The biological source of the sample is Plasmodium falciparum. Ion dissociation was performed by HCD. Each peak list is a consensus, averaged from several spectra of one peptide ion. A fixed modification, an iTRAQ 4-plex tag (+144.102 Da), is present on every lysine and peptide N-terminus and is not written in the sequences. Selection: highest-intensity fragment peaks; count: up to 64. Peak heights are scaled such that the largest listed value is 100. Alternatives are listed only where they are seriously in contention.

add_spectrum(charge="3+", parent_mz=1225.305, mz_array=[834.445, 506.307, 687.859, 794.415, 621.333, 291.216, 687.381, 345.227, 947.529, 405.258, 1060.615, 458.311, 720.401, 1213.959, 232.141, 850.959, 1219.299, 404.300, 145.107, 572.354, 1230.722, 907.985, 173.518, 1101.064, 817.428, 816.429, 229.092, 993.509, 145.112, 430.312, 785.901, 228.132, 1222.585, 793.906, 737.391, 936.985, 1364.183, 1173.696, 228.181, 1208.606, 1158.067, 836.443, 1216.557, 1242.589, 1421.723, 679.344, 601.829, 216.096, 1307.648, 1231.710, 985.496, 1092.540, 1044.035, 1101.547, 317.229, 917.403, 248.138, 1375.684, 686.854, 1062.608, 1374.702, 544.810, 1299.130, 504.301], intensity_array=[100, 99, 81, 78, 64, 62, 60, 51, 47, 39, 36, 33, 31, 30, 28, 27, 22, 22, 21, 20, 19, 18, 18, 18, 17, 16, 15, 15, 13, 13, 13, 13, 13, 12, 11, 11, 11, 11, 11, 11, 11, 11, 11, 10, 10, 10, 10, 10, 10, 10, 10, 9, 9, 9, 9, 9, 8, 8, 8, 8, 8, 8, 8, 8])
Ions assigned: y1 +K = 291.22 | y2 +N = 405.26 | y3 +T = 506.31 | y4 +D = 621.33 | y5 +V = 720.40 | y6 +N = 834.45 | y7 +I = 947.53 | y8 +L = 1060.62 | y9 +L = 1173.70 | y10 +G = 1230.72 | b1 +S = 232.14 | b2 +L = 345.23 | b3 +I = 458.31 | b4 +N = 572.35 | b5 +D = 687.38 | b6 +E = 816.43 | b7++ +K = 544.81 | b8++ +N = 601.83 | b10 +GD = 1374.70 | b10++ = 687.86 | b11++ +V = 737.39 | b12++ +N = 794.42 | b13++ +L = 850.96 | b14++ +N = 907.99 | b16++ +GN = 993.51 | b17++ +T = 1044.04 | b18++ +N = 1101.06 | b19++ +N = 1158.07 | b20++ +E = 1222.59 | b22++ +GL = 1307.65 | b23++ +L = 1364.18 | y6-NH3 = 817.43 | y14-NH3++ = 836.44 | b10-NH3++ = 679.34 | b12-NH3++ = 785.90 | b18-NH3++ = 1092.54 | b21-NH3++ = 1242.59 | b22-NH3++ = 1299.13 | a2 = 317.23 | a3 = 430.31 | parent-H2O+++ = 1219.30 | int NT = 216.10 | int IN = 228.13 | int NN = 229.09 | cleaved tag = 145.11 | y10 M+1 = 1231.71 | b10 M+1 = 1375.68
Leading candidate: SLINDEKNGDVNLNGNTNNEGLLINVDTNK, almost certain
Modified residues: only the fixed ones; Molecular formula: C145[13C]9H257N44[15N]3O56; Monoisotopic mass: 3672.8920 Da; Cleavages seen: 27 of 29; Order not fixed by the main ion series: G9-D10, G15-N16